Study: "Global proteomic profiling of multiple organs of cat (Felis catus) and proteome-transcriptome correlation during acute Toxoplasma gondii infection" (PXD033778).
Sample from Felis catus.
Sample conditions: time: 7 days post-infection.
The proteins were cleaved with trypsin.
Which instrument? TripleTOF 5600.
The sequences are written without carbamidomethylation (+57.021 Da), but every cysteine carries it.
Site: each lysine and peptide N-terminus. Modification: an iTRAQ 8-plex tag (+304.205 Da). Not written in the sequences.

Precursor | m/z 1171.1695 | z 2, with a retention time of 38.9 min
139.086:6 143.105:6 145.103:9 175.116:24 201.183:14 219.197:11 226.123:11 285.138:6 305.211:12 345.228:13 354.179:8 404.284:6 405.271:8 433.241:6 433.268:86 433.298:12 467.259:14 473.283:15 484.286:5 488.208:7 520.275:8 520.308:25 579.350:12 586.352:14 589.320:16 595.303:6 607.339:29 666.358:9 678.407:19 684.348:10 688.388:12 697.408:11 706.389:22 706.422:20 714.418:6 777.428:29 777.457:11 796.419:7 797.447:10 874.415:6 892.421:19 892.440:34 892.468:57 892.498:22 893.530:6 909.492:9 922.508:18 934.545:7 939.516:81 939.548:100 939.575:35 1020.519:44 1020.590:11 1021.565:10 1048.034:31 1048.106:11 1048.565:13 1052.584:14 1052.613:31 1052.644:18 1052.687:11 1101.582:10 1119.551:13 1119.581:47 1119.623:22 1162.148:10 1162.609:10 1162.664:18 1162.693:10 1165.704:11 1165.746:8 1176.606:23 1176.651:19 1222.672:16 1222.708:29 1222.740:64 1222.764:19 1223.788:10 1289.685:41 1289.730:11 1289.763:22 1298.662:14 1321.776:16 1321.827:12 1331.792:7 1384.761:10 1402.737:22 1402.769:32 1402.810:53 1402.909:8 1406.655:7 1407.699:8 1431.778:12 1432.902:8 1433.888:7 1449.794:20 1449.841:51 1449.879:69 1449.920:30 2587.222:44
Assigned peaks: 175.116 is y(1), 305.211 is whole tag, 345.228 is y(3), 405.271 is a(1), 433.268 is b(1), 467.259 is int LPQQ, 473.283 is y(4), 520.308 is b(2), 579.350 is a(3), 586.352 is y(5), 589.320 is b(3)-H2O, 607.339 is b(3), 678.407 is a(4), 688.388 is b(4)-H2O, 697.408 is y(6)-NH3, 706.389 is b(4), 714.418 is y(6), 777.428 is b(5), 892.468 is b(6), 922.508 is y(8)-NH3, 939.548 is y(8), 1020.519 is b(7), 1052.613 is y(9), 1101.582 is b(8)-H2O, 1119.581 is b(8), 1162.148 is precursor-H2O++, 1162.664 is precursor-NH3++, 1165.704 is y(10), 1176.606 is b(9), 1222.740 is y(11), 1289.685 is b(10), 1321.776 is y(12), 1384.761 is b(11)-H2O, 1402.769 is b(11), 1449.841 is y(13)
Assignment: QSSVADQVGLLPQQLQAVR
Estimated confidence: 99%
Formula: C94[13C]7H173N30[15N]O32
Monoisotopic mass: 2340.3068 Da
Share of listed intensity explained: 48%
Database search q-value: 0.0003
Taxon: Felis catus